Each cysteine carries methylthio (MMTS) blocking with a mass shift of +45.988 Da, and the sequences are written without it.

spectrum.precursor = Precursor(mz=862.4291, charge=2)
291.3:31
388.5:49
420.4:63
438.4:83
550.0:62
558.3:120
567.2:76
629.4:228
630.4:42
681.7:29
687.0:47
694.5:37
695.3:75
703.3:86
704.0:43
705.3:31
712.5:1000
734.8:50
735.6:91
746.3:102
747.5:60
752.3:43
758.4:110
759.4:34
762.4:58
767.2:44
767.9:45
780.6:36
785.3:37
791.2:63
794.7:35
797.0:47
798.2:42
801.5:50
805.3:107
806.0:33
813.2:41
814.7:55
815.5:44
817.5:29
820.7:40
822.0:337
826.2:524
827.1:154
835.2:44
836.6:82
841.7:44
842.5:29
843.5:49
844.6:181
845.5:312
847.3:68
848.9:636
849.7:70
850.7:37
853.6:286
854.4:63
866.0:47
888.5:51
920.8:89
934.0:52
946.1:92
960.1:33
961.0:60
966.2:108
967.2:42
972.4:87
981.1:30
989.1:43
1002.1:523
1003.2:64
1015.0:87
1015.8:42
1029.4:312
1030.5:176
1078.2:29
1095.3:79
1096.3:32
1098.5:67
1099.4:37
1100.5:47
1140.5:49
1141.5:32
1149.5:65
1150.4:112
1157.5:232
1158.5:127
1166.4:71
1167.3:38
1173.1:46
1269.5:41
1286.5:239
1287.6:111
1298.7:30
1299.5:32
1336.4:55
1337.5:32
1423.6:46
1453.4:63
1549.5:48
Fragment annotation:
558.3 → y5
629.4 → y6 +A
758.4 → y7 +E
972.4 → y9 +LT
1029.4 → y10 +G
1157.5 → y11 +Q
1286.5 → y12 +E
1423.6 → y13 +H
712.5 → y13(2+)
805.3 → y14(2+) +W
567.2 → b4
695.3 → b5 +Q
752.3 → b6 +G
966.2 → b8 +LT
1095.3 → b9 +E
1166.4 → b10 +A
1336.4 → b12 +GI
1549.5 → b14 +NV
1140.5 → y11-NH3
1269.5 → y12-NH3
703.3 → y13-H2O(2+)
550.0 → b4-NH3
847.3 → b7-H2O
853.6 → precursor-H2O(2+)
630.4 → y6 isotope
759.4 → y7 isotope
967.2 → b8 isotope
1030.5 → y10 isotope
1096.3 → b9 isotope
1141.5 → y11-NH3 isotope
1158.5 → y11 isotope
1167.3 → b10 isotope
1287.6 → y12 isotope
1337.5 → b12 isotope
Likeliest peptide: NWHEQGLTEAGINVR
ID confidence: 99%
Modifications: none | Precursor error: -0.1 ppm | Explained intensity: 43% | Backbone bonds with an ion: 11 of 14 | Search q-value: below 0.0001 | Source protein: T-complex protein 1 subunit delta (BEMITA_LOCUS3032, A0A9P0A418) | Organism: Bemisia tabaci

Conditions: Sample species: Bemisia tabaci. The digest was prepared with trypsin. The experiment used LTQ Orbitrap Velos as its mass spectrometer. The fragment scans are low resolution (about ±0.5 m/z).